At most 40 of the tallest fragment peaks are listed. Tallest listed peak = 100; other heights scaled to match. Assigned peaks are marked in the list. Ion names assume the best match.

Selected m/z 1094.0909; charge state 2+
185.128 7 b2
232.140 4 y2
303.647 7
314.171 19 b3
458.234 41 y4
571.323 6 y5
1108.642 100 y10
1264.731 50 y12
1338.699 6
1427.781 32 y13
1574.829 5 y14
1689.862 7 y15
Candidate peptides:
* LAELADFYGVPVVELLPEGR (confidence 99%)
PTMs: none
Formula: C102H159N23O30
Precursor error: +2.3 ppm
Share of listed intensity explained: 95%
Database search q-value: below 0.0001
From protein: XRE family transcriptional regulator (RAM_13950, A0A9R0U857)
Position in protein: 54-73
Measured neutral mass: 2186.167 Da

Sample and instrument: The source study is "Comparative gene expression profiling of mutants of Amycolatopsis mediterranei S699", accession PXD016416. The biological source of the sample is Amycolatopsis mediterranei S699. Sample conditions: material: cells. Protein digestion was performed with trypsin. Spectra were acquired on Q Exactive.